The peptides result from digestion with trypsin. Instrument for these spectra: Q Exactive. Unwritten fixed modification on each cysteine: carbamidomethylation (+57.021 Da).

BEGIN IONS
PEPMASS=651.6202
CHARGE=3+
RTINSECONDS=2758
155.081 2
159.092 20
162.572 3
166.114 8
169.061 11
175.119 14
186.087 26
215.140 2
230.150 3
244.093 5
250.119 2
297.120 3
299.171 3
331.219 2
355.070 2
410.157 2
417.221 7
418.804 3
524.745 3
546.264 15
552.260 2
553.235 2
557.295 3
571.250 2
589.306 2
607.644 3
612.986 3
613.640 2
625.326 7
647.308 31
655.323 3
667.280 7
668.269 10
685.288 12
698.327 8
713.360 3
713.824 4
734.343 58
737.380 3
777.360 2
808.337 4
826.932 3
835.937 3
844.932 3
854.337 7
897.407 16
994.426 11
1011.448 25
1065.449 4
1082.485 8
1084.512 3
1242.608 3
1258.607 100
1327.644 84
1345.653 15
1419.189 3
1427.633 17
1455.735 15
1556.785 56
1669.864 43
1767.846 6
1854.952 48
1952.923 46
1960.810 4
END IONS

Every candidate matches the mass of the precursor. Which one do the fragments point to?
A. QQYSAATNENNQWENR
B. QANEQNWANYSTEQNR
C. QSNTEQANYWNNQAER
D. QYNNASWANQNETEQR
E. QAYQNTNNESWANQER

Candidate B. Matched ions (b and y): 1 for A, 10 for B, 1 for C, 1 for D and 2 for E.

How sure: 99%
Annotation:
- y1, 175.119
- y3, 417.221
- y4, 546.264
- y5, 647.308
- y6, 734.343
- y7, 897.407
- y8, 1011.448
- y9, 1082.485
- b5, 571.250
- b6, 685.288
- y8-NH3, 994.426
- b3-NH3, 297.120
- b5-H2O, 553.235
- b6-H2O, 667.280
- b6-NH3, 668.269
- b7-NH3, 854.337
- imm(W), 159.092